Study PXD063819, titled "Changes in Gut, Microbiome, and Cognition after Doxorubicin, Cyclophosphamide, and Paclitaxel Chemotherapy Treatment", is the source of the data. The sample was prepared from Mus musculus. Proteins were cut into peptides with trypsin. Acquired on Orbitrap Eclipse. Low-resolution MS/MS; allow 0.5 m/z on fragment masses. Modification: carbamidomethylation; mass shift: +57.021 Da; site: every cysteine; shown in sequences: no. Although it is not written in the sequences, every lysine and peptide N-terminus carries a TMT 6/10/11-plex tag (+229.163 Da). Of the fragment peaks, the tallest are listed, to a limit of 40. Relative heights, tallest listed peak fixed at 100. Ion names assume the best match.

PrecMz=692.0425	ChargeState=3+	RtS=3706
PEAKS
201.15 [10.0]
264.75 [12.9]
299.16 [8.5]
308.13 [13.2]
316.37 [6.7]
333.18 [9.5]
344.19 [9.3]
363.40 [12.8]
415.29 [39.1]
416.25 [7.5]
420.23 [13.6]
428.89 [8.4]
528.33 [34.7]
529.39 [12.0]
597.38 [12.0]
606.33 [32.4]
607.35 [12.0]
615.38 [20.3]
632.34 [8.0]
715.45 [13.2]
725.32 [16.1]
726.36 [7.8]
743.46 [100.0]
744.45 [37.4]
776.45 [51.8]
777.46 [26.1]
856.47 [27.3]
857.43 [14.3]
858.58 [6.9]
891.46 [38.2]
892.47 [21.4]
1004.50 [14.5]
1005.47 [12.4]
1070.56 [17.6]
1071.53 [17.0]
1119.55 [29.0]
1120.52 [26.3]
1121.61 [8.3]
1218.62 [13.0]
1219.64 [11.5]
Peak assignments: y3 = 333.18, y4 = 420.23, y5 = 606.33, y7 = 776.45, y8 = 891.46, y9 = 1004.50, y10 = 1119.55, y11 = 1218.62, b1 = 344.19, b2 = 415.29, b3 = 528.33, b3 2+ = 264.75, b4 = 615.38, b5 = 743.46, b6 = 856.47, b6 2+ = 428.89, b8 = 1070.56, b4-H2O = 597.38, a1 = 316.37, a5 = 715.45, b2 13C = 416.25, b3 13C = 529.39, y5 13C = 607.35, b5 13C = 744.45, y7 13C = 777.46, b6 13C = 857.43, y8 13C = 892.47, y11 13C = 1219.64
Candidate: NALSQIVDIDGIWSGTR (very high)
Modified residues: only the fixed ones | Molecular formula: C88[13C]4H149N24[15N]O29 | Monoisotopic mass: 2073.1058 Da | Cleavages seen: 13 of 16 | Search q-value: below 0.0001 | Neutral mass: 2073.106 Da | Order not shown by the fragments: G11-I12, G15-R17